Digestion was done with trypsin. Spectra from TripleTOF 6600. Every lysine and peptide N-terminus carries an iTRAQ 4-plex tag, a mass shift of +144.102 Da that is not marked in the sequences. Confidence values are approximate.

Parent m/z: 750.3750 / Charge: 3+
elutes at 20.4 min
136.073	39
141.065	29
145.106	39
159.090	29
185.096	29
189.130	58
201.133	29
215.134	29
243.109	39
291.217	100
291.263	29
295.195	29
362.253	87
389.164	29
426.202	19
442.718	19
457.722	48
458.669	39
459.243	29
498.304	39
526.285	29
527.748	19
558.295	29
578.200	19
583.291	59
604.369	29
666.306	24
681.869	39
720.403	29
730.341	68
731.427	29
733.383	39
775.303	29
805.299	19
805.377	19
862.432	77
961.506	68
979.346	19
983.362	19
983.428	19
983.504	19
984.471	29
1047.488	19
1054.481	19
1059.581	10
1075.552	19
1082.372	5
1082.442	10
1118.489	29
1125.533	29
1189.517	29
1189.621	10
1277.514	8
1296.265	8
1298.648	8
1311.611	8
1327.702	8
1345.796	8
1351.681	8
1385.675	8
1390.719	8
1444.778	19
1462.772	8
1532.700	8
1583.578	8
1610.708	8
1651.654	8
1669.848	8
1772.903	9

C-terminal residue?
Lysine, i.e. K.

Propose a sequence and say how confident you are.
SFFGM[+15.9949]TTDAAVVEENQAK 99%

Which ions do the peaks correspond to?
* 145.106 = whole tag
* 291.217 = y1
* 362.253 = y2
* 389.164 = int(TTDA)
* 526.285 = b3
* 583.291 = b4
* 604.369 = y4
* 730.341 = b5
* 733.383 = y5
* 862.432 = y6
* 961.506 = y7
* 1047.488 = b8
* 1118.489 = b9
* 1125.533 = b10-CH4SO
* 1189.517 = b10

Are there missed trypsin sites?
Missed cleavages: none.

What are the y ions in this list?
y1, y2, y4, y5, y6 and y7.